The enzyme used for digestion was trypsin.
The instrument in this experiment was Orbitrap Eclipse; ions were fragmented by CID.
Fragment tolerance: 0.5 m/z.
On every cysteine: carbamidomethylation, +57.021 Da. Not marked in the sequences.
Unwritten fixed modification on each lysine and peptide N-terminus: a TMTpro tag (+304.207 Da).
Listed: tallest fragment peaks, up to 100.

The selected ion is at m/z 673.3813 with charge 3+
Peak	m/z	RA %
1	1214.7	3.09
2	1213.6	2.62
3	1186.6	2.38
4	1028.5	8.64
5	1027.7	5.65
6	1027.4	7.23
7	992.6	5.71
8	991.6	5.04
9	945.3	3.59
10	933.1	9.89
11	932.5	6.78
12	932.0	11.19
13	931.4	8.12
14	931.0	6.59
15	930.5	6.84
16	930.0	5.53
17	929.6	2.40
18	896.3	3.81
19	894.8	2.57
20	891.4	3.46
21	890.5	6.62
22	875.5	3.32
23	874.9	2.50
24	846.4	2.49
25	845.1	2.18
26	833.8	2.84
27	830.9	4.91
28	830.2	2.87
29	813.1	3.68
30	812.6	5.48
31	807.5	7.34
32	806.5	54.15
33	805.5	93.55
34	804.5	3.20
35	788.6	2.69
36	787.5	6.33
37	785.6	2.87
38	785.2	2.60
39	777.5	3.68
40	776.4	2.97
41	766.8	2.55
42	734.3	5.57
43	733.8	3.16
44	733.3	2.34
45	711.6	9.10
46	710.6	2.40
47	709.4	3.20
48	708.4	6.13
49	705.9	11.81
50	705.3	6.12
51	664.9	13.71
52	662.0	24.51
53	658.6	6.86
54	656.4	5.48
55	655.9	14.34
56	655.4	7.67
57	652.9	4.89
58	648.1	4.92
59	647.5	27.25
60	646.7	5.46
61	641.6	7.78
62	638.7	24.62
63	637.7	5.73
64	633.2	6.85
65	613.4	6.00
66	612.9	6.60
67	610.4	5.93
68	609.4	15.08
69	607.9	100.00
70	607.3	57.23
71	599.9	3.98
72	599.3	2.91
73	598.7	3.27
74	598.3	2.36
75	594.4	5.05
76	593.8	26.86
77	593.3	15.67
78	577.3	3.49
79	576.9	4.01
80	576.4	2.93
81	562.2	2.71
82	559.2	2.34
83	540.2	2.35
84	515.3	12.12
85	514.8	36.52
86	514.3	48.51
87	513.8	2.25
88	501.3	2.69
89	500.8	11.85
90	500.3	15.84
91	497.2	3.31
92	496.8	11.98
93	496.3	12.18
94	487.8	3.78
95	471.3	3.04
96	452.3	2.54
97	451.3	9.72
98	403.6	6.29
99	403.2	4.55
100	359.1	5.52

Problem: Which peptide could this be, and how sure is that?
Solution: EQITGGHWPVGTK
ID confidence: secure

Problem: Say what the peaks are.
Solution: 805.5 -> y5; 607.3 -> b8²⁺; 806.5 -> y5 iso1; 514.3 -> b7²⁺; 593.8 -> y8²⁺; 609.4 -> y3; 655.9 -> b9²⁺; 496.3 -> y6²⁺; 451.3 -> y1; 890.5 -> b6; 708.4 -> y4; 610.4 -> y3 iso1; 991.6 -> y6; 891.4 -> b6 iso1; 709.4 -> y4 iso1; 776.4 -> b4; 562.2 -> b2; 1213.6 -> b8; 452.3 -> y1 iso1

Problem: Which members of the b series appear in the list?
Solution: b2, b4, b6, b7, b8 and b9.